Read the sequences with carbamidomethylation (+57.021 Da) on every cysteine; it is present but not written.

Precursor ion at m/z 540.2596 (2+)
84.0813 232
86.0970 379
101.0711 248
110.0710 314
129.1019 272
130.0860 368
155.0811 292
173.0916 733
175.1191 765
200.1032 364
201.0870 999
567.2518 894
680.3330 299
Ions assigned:
mz,ion
175.1191,y1 +R
567.2518,y5
680.3330,y6 +L
201.0870,b2 +AE
173.0916,a2
200.1032,int. AQ
86.0970,L/I immonium
101.0711,Q immonium
Ranking:
1. AEAQLGGYDR (prob. 90%)
Modified residues: none
Chemical formula: C45H70N14O17
Monoisotopic mass: 1078.5043 Da
Mass error: +0.3 ppm
Cleavages seen: 4 of 9
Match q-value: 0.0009

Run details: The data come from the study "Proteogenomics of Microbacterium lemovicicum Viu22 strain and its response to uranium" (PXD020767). The analysed material came from Microbacterium sp. LEw-1055. Experimental condition: strain: Viu22. Digested with trypsin. The instrument used was Q Exactive HF.